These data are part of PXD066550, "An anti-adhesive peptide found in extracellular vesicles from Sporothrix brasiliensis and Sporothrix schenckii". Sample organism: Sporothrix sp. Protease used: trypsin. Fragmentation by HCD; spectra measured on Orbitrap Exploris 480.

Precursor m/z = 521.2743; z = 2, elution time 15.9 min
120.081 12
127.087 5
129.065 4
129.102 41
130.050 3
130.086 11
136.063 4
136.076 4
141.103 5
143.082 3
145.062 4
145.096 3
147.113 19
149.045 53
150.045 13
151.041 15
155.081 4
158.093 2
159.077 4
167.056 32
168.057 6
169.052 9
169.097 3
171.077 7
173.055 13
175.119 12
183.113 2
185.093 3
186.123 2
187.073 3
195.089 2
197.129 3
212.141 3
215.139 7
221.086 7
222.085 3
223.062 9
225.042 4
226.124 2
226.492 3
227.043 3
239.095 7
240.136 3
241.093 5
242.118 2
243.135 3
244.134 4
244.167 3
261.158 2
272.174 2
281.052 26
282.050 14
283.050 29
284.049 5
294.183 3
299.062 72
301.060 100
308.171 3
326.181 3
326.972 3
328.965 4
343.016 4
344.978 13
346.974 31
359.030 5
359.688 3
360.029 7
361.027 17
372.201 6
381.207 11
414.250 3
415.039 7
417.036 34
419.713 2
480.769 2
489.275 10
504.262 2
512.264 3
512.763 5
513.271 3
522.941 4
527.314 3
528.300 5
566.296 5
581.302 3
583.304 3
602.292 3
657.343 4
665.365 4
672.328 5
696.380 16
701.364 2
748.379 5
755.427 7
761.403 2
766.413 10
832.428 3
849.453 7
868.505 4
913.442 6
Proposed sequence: KM(ox)TVGNTFK (very likely, 90%)
Modifications: oxidation on M2
Chemical formula: C45H76N12O14S
Calculated mass: 1040.5325 Da
Share of listed intensity explained: 15%
Precursor neutral mass: 1040.534 Da
Order not shown by the fragments: G5-T7
Peak labels:
y1-18: 129.102
y1: 147.113
F immonium: 120.081
y1-17: 130.086
parent-64^2: 489.275
y7: 766.413
y8-64: 849.453
y8: 913.442
parent-17^2: 512.763
y5: 566.296
y6: 665.365
b2-64: 212.141
y2: 294.183